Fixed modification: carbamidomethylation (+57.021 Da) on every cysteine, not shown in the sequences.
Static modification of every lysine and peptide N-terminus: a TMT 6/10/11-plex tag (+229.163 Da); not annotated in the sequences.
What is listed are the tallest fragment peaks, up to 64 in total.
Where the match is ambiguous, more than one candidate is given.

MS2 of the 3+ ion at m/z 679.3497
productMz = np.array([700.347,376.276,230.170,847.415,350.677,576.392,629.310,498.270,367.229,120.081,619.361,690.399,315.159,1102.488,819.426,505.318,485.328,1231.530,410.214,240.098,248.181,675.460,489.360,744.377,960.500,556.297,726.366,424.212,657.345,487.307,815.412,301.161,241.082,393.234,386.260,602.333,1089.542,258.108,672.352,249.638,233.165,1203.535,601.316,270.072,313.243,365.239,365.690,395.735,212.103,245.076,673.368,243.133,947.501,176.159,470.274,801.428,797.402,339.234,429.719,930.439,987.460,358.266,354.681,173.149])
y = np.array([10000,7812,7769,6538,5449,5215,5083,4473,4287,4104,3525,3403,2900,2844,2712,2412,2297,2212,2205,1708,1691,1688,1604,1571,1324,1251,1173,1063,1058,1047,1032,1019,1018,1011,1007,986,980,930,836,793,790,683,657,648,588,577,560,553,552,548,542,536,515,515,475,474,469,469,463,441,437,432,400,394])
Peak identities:
| m/z | ion |
|---|---|
| 120.081 | imm(F) |
| 230.170 | intact tag |
| 240.098 | internal EQ-18 |
| 243.133 | internal IE |
| 249.638 | b2^2 |
| 258.108 | internal EQ |
| 315.159 | b3^2 |
| 339.234 | a1 |
| 350.677 | b4^2 |
| 358.266 | y1-18 |
| 367.229 | b1 |
| 376.276 | y1 |
| 424.212 | b5^2 |
| 470.274 | a2 |
| 487.307 | y2-18 |
| 498.270 | b2 |
| 505.318 | y2 |
| 601.316 | a3 |
| 602.333 | y3-17 |
| 619.361 | y3 |
| 629.310 | b3 |
| 672.352 | a4 |
| 673.368 | y4-17 |
| 690.399 | y4 |
| 700.347 | b4 |
| 801.428 | y5-18 |
| 819.426 | a5 |
| 847.415 | b5 |
| 947.501 | y6 |
| 960.500 | b6 |
| 1089.542 | b7 |
Best candidate: HMMAFIEQEANEK
Reliability: very high
Bond coverage: 11 of 12
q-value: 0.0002
Neutral mass: 2035.027 Da

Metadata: Species of origin: Rattus norvegicus. Sample conditions: material: whole brain. Enzymatic digestion was performed using trypsin. The mass spectrometer used was Orbitrap Fusion, with HCD as the fragmentation method.